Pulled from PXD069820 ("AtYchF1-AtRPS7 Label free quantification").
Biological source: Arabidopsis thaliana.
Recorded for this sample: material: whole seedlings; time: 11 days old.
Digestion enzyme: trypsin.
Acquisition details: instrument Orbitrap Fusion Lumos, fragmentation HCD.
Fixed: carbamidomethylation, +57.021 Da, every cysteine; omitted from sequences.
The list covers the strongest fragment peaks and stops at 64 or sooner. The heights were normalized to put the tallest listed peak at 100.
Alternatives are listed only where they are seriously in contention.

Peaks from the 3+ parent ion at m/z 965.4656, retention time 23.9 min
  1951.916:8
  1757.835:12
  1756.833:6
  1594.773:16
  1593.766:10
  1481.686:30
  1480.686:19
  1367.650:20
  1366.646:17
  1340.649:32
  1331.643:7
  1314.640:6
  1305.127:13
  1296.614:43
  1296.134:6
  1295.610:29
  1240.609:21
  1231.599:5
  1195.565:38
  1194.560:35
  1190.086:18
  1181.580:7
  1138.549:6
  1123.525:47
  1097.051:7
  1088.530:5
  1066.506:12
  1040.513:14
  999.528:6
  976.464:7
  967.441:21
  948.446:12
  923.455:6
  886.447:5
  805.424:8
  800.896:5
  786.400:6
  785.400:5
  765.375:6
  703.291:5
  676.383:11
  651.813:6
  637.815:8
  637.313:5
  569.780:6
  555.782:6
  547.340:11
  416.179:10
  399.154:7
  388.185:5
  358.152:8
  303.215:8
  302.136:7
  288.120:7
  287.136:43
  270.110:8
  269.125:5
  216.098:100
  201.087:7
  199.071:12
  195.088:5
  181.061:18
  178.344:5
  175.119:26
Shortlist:
1. SQAETGEIKGHYLNATAGTCEEMIKR [low, 50%]
2. SQAETGEIKGHYLNATAGTCEEMLKR [low, 50%]
I/L variants: identical fragment masses.
Explained peaks (top candidate):
  175.119 y1
  195.088 int GH
  199.071 b2-17
  201.087 int AE
  216.098 b2
  269.125 b3-18
  270.110 b3-17
  287.136 b3
  288.120 int ETG
  302.136 int AET
  303.215 y2
  358.152 int GHY
  388.185 a4
  399.154 b4-17
  416.179 b4
  547.340 y4
  569.780 b11^2+
  676.383 y5
  703.291 b7
  805.424 y6
  1066.506 y8
  1123.525 y9
  1138.549 b11
  1194.560 y10
  1195.565 y10 M+1
  1231.599 y22-17^2+
  1295.610 y11
  1296.614 y11 M+1
  1331.643 y24-17^2+
  1366.646 y12
  1367.650 y12 M+1
  1480.686 y13
  1481.686 y13 M+1
  1593.766 y14
  1594.773 y14 M+1
  1756.833 y15